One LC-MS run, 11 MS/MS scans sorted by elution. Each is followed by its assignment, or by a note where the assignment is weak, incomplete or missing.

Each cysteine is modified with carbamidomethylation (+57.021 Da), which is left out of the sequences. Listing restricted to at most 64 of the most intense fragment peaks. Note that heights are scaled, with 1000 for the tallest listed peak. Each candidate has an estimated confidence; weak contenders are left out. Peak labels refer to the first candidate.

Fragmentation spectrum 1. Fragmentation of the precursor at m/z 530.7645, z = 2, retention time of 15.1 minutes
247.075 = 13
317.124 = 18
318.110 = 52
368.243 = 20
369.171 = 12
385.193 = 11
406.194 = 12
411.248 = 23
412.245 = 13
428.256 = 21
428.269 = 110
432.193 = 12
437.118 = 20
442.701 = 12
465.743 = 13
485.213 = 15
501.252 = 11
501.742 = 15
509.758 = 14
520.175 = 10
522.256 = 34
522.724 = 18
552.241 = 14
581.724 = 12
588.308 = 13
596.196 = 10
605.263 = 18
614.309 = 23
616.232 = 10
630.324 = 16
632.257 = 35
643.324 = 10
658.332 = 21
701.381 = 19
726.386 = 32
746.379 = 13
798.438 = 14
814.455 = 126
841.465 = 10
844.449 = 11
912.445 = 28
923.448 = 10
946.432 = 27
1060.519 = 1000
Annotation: [(814.46, "y7"), (522.26, "precursor-NH3 2+"), (701.38, "y6"), (247.08, "b2"), (588.31, "y5")]
Candidate: MDLLTENPK
Match confidence: speculative

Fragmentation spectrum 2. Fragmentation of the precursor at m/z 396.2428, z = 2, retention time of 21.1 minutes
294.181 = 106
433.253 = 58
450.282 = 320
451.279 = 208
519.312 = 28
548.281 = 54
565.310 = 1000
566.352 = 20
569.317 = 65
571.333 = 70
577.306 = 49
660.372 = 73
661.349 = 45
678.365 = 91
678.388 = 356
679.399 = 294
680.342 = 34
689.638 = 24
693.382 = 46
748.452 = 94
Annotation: nothing assigned
Candidate: unassigned

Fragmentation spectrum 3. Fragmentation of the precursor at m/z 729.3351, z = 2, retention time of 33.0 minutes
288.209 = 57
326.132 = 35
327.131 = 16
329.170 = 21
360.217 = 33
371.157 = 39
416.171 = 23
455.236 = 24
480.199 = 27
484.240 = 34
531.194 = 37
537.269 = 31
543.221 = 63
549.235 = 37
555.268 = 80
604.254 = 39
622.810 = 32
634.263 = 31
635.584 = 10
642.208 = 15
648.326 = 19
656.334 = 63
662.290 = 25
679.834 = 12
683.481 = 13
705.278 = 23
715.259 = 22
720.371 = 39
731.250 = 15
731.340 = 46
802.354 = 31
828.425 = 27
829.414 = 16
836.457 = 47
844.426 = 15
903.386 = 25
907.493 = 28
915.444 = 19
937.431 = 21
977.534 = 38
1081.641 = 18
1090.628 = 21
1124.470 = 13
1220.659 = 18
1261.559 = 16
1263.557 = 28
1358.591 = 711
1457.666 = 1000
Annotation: nothing assigned
Candidate: no reliable match

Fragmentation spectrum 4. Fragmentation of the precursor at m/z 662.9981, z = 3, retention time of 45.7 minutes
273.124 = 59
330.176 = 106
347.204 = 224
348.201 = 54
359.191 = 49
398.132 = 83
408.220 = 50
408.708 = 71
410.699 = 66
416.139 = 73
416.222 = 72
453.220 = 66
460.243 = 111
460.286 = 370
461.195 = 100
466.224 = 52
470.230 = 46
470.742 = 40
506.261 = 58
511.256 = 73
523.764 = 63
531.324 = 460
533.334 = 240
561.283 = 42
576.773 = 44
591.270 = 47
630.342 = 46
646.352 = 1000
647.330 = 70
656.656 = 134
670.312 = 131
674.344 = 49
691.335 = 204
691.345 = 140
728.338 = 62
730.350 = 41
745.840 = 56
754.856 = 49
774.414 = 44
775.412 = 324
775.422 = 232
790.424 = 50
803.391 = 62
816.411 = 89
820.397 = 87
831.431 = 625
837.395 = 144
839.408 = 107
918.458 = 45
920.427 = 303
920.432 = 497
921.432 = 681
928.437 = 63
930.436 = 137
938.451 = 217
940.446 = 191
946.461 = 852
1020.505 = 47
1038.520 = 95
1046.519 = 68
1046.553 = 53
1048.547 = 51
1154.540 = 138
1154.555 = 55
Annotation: nothing assigned
Candidate: none found

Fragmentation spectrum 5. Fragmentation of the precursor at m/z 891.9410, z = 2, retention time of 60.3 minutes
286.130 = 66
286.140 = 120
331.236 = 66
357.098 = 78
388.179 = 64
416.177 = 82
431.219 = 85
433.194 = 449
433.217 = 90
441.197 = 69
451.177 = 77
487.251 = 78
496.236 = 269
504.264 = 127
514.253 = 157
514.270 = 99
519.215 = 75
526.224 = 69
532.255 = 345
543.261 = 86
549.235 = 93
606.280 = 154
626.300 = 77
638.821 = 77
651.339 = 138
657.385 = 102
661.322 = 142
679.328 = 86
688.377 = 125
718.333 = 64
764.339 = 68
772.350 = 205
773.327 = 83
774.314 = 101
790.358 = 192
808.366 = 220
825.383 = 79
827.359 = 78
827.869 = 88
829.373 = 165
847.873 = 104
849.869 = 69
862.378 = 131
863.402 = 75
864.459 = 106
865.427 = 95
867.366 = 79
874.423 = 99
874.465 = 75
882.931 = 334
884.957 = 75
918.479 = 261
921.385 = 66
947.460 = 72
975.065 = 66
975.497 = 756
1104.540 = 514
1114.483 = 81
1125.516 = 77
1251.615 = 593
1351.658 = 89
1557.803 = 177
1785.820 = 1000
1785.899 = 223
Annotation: [(975.50, "y9"), (1251.62, "y11"), (1104.54, "y10"), (433.19, "b4"), (532.26, "b5"), (882.93, "precursor-H2O 2+"), (918.48, "y8"), (808.37, "b7"), (790.36, "b7-H2O"), (514.25, "b5-H2O"), (661.32, "b6-H2O"), (504.26, "a5"), (688.38, "y6"), (286.14, "b3-H2O"), (679.33, "b6"), (626.30, "y11 2+"), (331.24, "y3")]
Candidate: TTTEVFEGTEEEVLAK
Match confidence: good

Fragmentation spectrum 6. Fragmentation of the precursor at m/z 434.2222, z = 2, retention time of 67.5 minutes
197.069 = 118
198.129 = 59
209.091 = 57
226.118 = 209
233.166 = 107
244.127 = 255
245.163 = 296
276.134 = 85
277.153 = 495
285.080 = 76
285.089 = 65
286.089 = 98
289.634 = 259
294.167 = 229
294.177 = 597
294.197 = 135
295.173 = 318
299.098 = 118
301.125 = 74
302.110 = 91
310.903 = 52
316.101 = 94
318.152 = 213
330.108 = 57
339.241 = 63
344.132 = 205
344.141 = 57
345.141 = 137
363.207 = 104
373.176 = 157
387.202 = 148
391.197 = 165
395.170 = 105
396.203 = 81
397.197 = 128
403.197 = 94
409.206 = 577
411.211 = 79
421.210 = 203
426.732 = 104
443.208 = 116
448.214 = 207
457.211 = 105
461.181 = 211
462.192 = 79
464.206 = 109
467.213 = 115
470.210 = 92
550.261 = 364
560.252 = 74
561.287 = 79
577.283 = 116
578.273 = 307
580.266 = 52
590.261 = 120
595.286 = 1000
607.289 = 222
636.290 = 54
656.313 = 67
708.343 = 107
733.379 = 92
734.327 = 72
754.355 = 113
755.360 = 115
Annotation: nothing assigned
Candidate: unidentified

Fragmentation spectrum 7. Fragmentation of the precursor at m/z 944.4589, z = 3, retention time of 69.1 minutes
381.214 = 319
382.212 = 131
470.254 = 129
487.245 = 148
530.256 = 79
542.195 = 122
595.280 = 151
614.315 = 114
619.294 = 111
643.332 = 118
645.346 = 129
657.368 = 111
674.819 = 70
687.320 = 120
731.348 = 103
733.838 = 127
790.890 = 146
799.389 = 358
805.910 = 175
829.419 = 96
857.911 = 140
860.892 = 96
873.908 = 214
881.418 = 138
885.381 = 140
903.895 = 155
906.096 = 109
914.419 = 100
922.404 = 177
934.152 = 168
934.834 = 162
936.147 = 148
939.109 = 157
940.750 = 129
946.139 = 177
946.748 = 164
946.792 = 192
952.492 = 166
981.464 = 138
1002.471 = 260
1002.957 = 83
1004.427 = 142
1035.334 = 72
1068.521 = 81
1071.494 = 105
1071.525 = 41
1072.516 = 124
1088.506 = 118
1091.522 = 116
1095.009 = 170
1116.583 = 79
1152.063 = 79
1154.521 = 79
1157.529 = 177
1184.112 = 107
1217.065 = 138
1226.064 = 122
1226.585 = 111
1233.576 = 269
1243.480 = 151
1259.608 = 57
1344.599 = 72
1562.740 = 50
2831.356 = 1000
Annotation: nothing assigned
Candidate: unassigned

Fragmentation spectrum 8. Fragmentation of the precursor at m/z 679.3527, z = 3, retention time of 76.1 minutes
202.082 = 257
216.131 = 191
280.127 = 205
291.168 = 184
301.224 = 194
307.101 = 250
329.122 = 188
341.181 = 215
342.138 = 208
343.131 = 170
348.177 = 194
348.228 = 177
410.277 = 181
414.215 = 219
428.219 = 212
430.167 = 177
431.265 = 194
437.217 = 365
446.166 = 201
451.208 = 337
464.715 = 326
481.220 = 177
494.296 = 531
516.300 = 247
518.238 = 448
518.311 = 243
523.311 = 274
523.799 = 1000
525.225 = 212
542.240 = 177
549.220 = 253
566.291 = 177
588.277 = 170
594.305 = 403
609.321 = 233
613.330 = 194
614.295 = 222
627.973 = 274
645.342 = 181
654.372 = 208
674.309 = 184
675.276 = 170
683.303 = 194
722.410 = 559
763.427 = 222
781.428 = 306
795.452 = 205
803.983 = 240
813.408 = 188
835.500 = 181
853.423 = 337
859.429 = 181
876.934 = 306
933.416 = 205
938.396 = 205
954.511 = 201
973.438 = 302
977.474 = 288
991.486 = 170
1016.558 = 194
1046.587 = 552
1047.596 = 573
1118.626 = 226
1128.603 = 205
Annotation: nothing assigned
Candidate: unidentified

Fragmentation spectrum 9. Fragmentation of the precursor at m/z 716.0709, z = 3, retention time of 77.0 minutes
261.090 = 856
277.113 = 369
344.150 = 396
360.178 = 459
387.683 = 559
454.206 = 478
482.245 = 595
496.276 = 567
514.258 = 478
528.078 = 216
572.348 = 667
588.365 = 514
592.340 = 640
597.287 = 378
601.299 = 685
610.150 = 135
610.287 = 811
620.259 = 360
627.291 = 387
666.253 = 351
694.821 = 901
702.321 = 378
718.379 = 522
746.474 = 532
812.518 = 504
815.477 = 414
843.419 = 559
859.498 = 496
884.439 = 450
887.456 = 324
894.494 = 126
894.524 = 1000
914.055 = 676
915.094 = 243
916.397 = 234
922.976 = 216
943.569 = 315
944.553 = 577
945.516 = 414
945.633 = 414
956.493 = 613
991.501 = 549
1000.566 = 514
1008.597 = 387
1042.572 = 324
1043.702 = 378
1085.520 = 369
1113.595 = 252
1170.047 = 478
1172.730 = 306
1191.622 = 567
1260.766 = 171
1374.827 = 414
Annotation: nothing assigned
Candidate: no confident match

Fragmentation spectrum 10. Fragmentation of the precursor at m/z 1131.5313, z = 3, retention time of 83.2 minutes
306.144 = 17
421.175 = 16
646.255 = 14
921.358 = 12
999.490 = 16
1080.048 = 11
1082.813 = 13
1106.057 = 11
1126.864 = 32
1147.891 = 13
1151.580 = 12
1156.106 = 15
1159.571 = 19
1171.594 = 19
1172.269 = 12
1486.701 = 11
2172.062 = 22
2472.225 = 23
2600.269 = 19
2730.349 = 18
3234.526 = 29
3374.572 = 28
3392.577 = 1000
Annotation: [(3392.58, "precursor"), (3234.53, "y27"), (2472.23, "y21"), (2600.27, "y22"), (306.14, "b3"), (421.18, "b4"), (646.26, "b6-H2O"), (921.36, "b8"), (1486.70, "y25 2+")]
Candidate: SAFDDQEQYVLTSLGQNFVHYTMNELNTK
Match confidence: tentative

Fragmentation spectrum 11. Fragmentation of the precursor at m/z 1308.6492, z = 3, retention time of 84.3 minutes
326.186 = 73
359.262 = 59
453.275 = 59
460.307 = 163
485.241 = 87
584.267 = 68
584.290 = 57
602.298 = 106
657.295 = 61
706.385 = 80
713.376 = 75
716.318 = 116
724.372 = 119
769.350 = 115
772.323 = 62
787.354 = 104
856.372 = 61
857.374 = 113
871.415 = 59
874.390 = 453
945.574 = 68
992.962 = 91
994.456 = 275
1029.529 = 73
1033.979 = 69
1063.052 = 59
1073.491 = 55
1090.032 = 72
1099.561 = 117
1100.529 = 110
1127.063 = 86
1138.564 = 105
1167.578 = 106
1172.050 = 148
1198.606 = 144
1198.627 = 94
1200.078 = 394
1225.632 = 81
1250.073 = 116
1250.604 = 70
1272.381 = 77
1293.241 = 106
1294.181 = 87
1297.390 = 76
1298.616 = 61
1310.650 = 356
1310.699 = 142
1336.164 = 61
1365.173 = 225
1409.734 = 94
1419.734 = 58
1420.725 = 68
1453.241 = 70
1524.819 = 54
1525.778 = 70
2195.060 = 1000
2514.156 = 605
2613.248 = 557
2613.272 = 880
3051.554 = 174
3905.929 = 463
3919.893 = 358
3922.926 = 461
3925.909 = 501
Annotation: nothing assigned
Candidate: not identified
Several fragments fit a peptide of similar m/z: GGGSLTQDASPLIIVDGFPINSMNDISSSDIETMTVLK/3 at m/z 1308.31, with b8 716.32, b9 787.35, b10 874.39, y12 1310.65, b14 1310.70, y20 2195.06, y24 2613.25, b26 2613.27

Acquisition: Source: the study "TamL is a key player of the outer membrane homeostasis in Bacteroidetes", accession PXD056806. The sample analysed here came from Flavobacterium johnsoniae. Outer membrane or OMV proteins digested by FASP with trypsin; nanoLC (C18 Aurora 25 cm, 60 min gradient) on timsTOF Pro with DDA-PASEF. Sample conditions: medium: CYE medium. The enzyme used for digestion was trypsin. The measurements were made on timsTOF Pro.